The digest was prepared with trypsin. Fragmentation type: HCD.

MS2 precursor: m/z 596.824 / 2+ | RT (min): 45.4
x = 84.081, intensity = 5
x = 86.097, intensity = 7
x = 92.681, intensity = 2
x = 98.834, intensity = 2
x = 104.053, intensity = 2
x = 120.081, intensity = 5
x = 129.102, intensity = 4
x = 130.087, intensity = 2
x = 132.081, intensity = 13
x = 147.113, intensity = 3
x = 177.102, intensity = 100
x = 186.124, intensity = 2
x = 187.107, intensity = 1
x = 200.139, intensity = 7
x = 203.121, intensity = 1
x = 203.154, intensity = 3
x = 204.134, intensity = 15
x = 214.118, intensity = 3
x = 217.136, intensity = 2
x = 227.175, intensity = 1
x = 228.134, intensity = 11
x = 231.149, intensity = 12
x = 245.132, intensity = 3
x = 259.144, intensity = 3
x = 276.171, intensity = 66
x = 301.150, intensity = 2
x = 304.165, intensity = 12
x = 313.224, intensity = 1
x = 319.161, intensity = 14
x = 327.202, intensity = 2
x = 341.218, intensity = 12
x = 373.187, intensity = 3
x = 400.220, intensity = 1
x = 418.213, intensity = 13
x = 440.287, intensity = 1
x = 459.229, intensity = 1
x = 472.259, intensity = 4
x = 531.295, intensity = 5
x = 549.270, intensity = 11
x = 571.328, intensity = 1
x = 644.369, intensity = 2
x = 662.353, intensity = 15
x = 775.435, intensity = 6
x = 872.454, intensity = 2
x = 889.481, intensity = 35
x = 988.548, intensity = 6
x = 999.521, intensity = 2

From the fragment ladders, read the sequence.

Since the precursor at m/z 596.824 has charge 2+, its neutral mass is 1191.633 Da.

y-ion ladder, read starting at the C-terminus, from H2O plus a proton (19.018):
y1 147.113: +128.095 = K
y2 204.134: +57.021 = G
y3 319.161: +115.027 = D
y5 549.270: +230.109 = perhaps E + T, or M + V (order unknown)
y6 662.353: +113.083 = L/I
y7 775.435: +113.082 = L/I
y8 889.481: +114.046 = N
y9 988.548: +99.067 = V
Spacing between the final y ion and MH+: 204.09 = F with the terminal +57.02

b series read N-terminus first; origin at a proton (1.007):
b2 304.165: +303.158 = perhaps F + R (order unknown)
b3 418.213: +114.048 = N
b4 531.295: +113.082 = L/I

Partial sequence: (+57.02)-FVNLL[gap 230.109]DGK. L stands for leucine or isoleucine, which have the same mass.

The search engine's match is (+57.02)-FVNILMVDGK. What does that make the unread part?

- MV: calculated 230.109, observed 230.109
Calculated mass 1191.632 Da; observed 1191.633 Da.

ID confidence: 0.90
Assigned peaks: K-NH3 immonium 84.08, L/I immonium 86.10, M immonium 104.05, F immonium 120.08, y1-H2O 129.10, y1-NH3 130.09, y1 147.11, a1 177.10, y2-H2O 186.12, y2-NH3 187.11, internal NI-CO 200.14, y2 204.13, internal VN 214.12, internal LM-CO 217.14, internal IL 227.18, internal NI 228.13, internal LM 245.13, a2 276.17, y3-H2O 301.15, b2 304.17, y3 319.16, internal VNI 327.20, internal NIL 341.22, y4-H2O 400.22, b3 418.21, internal VNIL 440.29, internal LMVD 459.23, internal NILM 472.26, b4 531.30, y5 549.27, y6 662.35, y7 775.44, y8-NH3 872.45, y8 889.48, y9 988.55